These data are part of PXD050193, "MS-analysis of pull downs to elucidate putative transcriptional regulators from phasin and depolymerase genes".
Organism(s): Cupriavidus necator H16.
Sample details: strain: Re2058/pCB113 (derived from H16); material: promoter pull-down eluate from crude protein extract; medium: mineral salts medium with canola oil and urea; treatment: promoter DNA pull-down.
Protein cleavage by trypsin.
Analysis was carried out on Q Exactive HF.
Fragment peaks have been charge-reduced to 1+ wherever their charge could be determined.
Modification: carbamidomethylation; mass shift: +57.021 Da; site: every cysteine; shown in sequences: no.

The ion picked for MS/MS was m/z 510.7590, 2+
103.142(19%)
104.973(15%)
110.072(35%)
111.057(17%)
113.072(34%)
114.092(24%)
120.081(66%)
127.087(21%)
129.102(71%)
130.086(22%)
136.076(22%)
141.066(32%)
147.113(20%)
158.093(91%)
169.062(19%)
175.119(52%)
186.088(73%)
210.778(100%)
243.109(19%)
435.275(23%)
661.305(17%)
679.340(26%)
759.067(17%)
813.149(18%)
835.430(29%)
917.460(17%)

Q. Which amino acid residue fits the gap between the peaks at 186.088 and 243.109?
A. Gap: 57.021 | Match: glycine (G) | Residue mass: 57.021

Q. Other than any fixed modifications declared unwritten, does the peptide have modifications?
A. Nope.

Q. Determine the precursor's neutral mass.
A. (m/z − 1.00728) × 2 = 1019.503 Da.

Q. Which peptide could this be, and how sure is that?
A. NAGVEDIFR
Confidence: 0.98

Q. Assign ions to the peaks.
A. 175.119 [y1]; 435.275 [y3]; 679.340 [y5]; 835.430 [y7]; 186.088 [b2]; 243.109 [b3]; 169.062 [b2-NH3]; 158.093 [a2]; 120.081 [Imm-F]